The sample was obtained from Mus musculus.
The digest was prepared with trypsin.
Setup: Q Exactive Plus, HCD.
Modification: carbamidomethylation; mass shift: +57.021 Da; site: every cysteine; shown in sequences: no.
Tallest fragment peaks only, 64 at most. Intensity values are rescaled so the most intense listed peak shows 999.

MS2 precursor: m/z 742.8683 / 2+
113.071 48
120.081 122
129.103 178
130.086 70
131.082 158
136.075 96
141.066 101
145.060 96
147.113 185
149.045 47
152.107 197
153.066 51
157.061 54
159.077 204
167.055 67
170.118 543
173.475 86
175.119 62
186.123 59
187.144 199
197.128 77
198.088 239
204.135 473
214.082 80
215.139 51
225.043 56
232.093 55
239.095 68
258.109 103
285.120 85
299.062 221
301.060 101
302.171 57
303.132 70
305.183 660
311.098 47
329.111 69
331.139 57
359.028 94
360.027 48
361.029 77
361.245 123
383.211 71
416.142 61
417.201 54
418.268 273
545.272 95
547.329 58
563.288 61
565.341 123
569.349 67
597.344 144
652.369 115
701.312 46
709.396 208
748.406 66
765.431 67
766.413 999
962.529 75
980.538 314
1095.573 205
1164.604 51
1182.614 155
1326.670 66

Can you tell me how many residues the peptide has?
Residue count: 15.

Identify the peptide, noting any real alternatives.
* ASGSSDK[hydroxyisobutyryl]GGSFLTGK: very likely

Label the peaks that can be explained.
120.081 → immonium F
129.103 → y1-H2O
130.086 → y1-NH3
131.082 → a2
141.066 → b2-H2O
145.060 → int. SG
147.113 → y1
159.077 → b2
186.123 → y2-H2O
187.144 → int. LT-CO
197.128 → int. LT-H2O
198.088 → b3-H2O
204.135 → y2
214.082 → int. SGS-H2O
215.139 → int. LT
232.093 → int. SGS
285.120 → b4-H2O
303.132 → b4
305.183 → y3
417.201 → int. SDK[hydroxyisobutyryl]
418.268 → y4
547.329 → y5-H2O
565.341 → y5
652.369 → y6
701.312 → b7-H2O
709.396 → y7
748.406 → y8-H2O
766.413 → y8
962.529 → y9-H2O
980.538 → y9
1095.573 → y10
1164.604 → y11-H2O
1182.614 → y11
1326.670 → y13

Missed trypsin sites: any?
Count: 0.

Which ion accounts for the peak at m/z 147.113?
m/z: 147.113 | Ion: y1 | Description: the last residue (K), charge 1+

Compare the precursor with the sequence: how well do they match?
Theory gives m/z 742.8650; the error is then +4.4 ppm.